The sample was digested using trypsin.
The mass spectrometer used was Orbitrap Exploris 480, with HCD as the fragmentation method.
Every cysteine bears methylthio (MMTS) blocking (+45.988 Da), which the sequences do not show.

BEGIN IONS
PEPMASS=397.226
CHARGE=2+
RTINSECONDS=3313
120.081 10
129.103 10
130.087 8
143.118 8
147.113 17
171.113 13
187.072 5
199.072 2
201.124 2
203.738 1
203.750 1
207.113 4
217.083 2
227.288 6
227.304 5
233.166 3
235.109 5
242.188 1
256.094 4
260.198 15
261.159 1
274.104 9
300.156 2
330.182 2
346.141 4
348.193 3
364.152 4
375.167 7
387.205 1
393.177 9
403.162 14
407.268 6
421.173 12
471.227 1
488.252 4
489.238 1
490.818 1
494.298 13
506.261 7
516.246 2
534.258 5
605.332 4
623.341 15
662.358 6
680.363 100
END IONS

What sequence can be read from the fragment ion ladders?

The precursor has m/z 397.226 and charge 2+, which gives a neutral mass of 792.437 Da.

y series, reading in from the C-terminus, initial value water plus a proton (19.018):
y1 147.113: +128.095 = K
y2 260.198: +113.085 = L/I
y3 407.268: +147.070 = F
y4 494.298: +87.030 = S
y5 623.341: +129.043 = E
y6 680.363: +57.022 = G
From the last y ion to the intact peptide (MH+): 113.08 = L/I

Series: b; read from: N-terminus; start: a proton (1.007):
b2 171.113: +170.106 = a gap (could be A + V, or G + L/I, in either order)
b3 300.156: +129.043 = E
b5 534.258: +234.102 = a gap (could be A + Y, or F + S, or H + P, in either order)
Last b ion to MH+ minus water: 241.18 = a gap (could be K + L/I, in either order)

Peptide matched to the spectrum: LGESFIK, computed mass 792.438 Da. The ladders do not distinguish L from I.

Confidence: near certain
What each peak is: 680.363: y(6); 147.113: y(1); 623.341: y(5); 260.198: y(2); 171.113: b(2); 494.298: y(4); 421.173: internal GESF; 129.103: y(1)-H2O; 120.081: Imm-F; 274.104: internal GES; 143.118: a(2); 130.087: y(1)-NH3; 506.261: a(5); 407.268: y(3); 662.358: y(6)-H2O; 235.109: internal SF; 187.072: internal GE; 534.258: b(5); 346.141: internal ESF-H2O; 256.094: internal GES-H2O; 207.113: internal SF-CO; 364.152: internal ESF; 605.332: y(5)-H2O; 233.166: internal FI-CO; 348.193: internal SFI; 516.246: b(5)-H2O; 199.072: internal ES-H2O; 300.156: b(3); 330.182: internal SFI-H2O; 217.083: internal ES; 242.188: y(2)-H2O; 261.159: internal FI